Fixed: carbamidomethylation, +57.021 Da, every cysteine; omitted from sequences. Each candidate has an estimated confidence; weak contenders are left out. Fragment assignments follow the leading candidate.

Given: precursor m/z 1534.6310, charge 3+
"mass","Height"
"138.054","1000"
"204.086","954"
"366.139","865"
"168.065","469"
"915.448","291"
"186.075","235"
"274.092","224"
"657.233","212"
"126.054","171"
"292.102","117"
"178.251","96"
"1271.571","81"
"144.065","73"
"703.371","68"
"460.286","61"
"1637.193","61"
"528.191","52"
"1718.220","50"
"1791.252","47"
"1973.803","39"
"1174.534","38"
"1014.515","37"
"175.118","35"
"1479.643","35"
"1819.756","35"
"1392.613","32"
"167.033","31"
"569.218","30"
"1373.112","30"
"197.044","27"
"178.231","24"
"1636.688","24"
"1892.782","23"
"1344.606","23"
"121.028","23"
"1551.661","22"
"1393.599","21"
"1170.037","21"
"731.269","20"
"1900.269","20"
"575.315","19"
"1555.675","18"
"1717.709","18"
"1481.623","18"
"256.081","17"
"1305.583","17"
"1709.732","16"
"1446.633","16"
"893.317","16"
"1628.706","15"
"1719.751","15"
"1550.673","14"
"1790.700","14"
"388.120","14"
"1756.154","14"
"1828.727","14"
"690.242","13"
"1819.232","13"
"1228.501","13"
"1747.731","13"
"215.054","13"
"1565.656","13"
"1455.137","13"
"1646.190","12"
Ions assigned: 175.118: y1 +R | 460.286: y4 +TAI | 575.315: y5 +D | 703.371: y6 +Q | 915.448: y8 +PD | 1014.515: y9 +V | 1174.534: y10 +C | 1305.583: y11 +M | 1392.613: y12 +S | 1479.643: y13 +S | 1550.673: y14 +A | 1636.688: b15 | 1747.731: b16-NH3 | 138.054: HexNAc fragment oxonium | 144.065: HexNAc fragment oxonium | 168.065: HexNAc-2H2O oxonium | 186.075: HexNAc-H2O oxonium | 204.086: HexNAc oxonium | 274.092: NeuAc-H2O oxonium | 292.102: NeuAc oxonium | 366.139: HexHexNAc oxonium | 528.191: Hex2HexNAc oxonium | 657.233: HexHexNAcNeuAc oxonium | 1170.037: Y0^2 | 1271.571: Y1^2 | 1344.606: Y1+Fuc^2 | 1373.112: Y2^2
Best match: GLTFQQN[+2262.8143]ASSMCVPDQDTAIR - 0.90
Error: -2.5 ppm | Intensity explained: 83% | Bond coverage: 11 of 20 | Observed mass: 4600.871 Da | Residues whose order the peaks leave open: G1-N7, P14-D15, T18-I20

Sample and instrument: The sample was taken from Homo sapiens. Conditions of this sample: material: blood plasma, purified IgG; clinical group: prostate carcinoma; extract: HILIC N-glycopeptide enrichment. The sample was digested using trypsin. These are HCD spectra acquired on Orbitrap Fusion Lumos.